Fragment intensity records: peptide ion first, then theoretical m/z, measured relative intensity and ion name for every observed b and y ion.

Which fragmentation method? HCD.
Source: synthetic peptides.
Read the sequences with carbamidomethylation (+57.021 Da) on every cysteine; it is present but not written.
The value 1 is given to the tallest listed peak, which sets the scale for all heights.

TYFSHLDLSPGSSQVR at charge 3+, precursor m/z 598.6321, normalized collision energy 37
1158.611 (rel. int. 0.040) (y11)
1064.505 (rel. int. 0.020) (b9)
1045.527 (rel. int. 0.090) (y10)
977.473 (rel. int. 0.040) (b8)
930.500 (rel. int. 0.070) (y9)
864.389 (rel. int. 0.250) (b7)
817.416 (rel. int. 0.140) (y8)
749.362 (rel. int. 0.080) (b6)
730.384 (rel. int. 0.970) (y7)
648.339 (rel. int. 0.040) (y12++)
636.278 (rel. int. 0.070) (b5)
633.331 (rel. int. 1.000) (y6)
576.310 (rel. int. 0.310) (y5)
489.278 (rel. int. 0.140) (y4)
432.698 (rel. int. 0.020) (b7++)
412.187 (rel. int. 0.020) (b3)
409.212 (rel. int. 0.020) (y8++)
402.246 (rel. int. 0.050) (y3)
365.696 (rel. int. 0.510) (y7++)
274.187 (rel. int. 0.040) (y2)
265.118 (rel. int. 0.150) (b2)
175.119 (rel. int. 0.180) (y1)

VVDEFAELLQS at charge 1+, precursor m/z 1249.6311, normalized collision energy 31
903.446 (rel. int. 0.450) (b8)
790.362 (rel. int. 1.000) (b7)
661.319 (rel. int. 0.410) (b6)
590.282 (rel. int. 0.460) (b5)
443.214 (rel. int. 0.420) (b4)
347.193 (rel. int. 0.060) (y3)
314.171 (rel. int. 0.670) (b3)
234.108 (rel. int. 0.180) (y2)
199.144 (rel. int. 0.090) (b2)

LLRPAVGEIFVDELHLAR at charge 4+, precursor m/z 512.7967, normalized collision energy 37
1099.589 (rel. int. 0.150) (y9)
952.521 (rel. int. 0.340) (y8)
949.583 (rel. int. 0.080) (b9)
853.453 (rel. int. 1.000) (y7)
836.499 (rel. int. 0.940) (b8)
738.426 (rel. int. 0.320) (y6)
707.456 (rel. int. 0.410) (b7)
650.435 (rel. int. 0.240) (b6)
609.383 (rel. int. 0.360) (y5)
606.840 (rel. int. 0.030) (y10++)
551.366 (rel. int. 0.620) (b5)
550.298 (rel. int. 0.270) (y9++)
496.299 (rel. int. 0.640) (y4)
476.764 (rel. int. 0.350) (y8++)
427.230 (rel. int. 0.380) (y7++)
418.753 (rel. int. 0.050) (b8++)
383.277 (rel. int. 0.260) (b3)
369.716 (rel. int. 0.070) (y6++)
359.240 (rel. int. 0.350) (y3)
354.232 (rel. int. 0.060) (b7++)
325.721 (rel. int. 0.030) (b6++)
305.195 (rel. int. 0.110) (y5++)
276.187 (rel. int. 0.050) (b5++)
248.653 (rel. int. 0.180) (y4++)
246.156 (rel. int. 0.200) (y2)
227.175 (rel. int. 0.060) (b2)
175.119 (rel. int. 0.180) (y1)

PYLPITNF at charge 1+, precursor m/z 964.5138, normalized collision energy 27
704.398 (rel. int. 0.150) (y6)
591.314 (rel. int. 1.000) (y5)
584.344 (rel. int. 0.120) (b5)
471.260 (rel. int. 0.080) (b4)
381.177 (rel. int. 0.130) (y3)
374.207 (rel. int. 0.170) (b3)
261.123 (rel. int. 0.130) (b2)

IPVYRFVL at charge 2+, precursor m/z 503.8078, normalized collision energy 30
893.524 (rel. int. 0.290) (y7)
796.472 (rel. int. 0.270) (y6)
697.403 (rel. int. 0.310) (y5)
629.377 (rel. int. 0.010) (b5)
534.340 (rel. int. 0.020) (y4)
447.266 (rel. int. 1.000) (y7++)
438.261 (rel. int. 0.030) (b7++)
388.726 (rel. int. 0.010) (b6++)
310.213 (rel. int. 0.010) (b3)
211.144 (rel. int. 0.070) (b2)
132.102 (rel. int. 0.050) (y1)

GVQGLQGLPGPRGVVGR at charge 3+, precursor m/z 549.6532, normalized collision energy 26
745.931 (rel. int. 0.300) (y15++)
736.920 (rel. int. 0.010) (b16++)
681.902 (rel. int. 1.000) (y14++)
653.391 (rel. int. 0.180) (y13++)
596.849 (rel. int. 0.580) (y12++)
583.320 (rel. int. 0.010) (b6)
532.820 (rel. int. 0.480) (y11++)
504.309 (rel. int. 0.050) (y10++)
455.261 (rel. int. 0.050) (b5)
447.767 (rel. int. 0.270) (y9++)
342.177 (rel. int. 0.050) (b4)
285.156 (rel. int. 0.080) (b3)
157.097 (rel. int. 0.070) (b2)

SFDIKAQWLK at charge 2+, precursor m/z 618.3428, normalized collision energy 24
1089.573 (rel. int. 0.190) (b9)
1001.578 (rel. int. 0.420) (y8)
976.489 (rel. int. 0.200) (b8)
886.551 (rel. int. 0.270) (y7)
790.409 (rel. int. 0.120) (b7)
773.467 (rel. int. 0.620) (y6)
662.351 (rel. int. 0.090) (b6)
645.372 (rel. int. 0.640) (y5)
591.314 (rel. int. 0.030) (b5)
574.827 (rel. int. 0.190) (y9++)
574.335 (rel. int. 0.120) (y4)
545.290 (rel. int. 0.030) (b9++)
501.293 (rel. int. 0.720) (y8++)
488.748 (rel. int. 0.050) (b8++)
463.219 (rel. int. 0.200) (b4)
446.276 (rel. int. 0.140) (y3)
443.779 (rel. int. 0.380) (y7++)
387.237 (rel. int. 0.040) (y6++)
350.135 (rel. int. 1.000) (b3)
260.197 (rel. int. 0.170) (y2)
235.108 (rel. int. 0.310) (b2)
147.113 (rel. int. 0.400) (y1)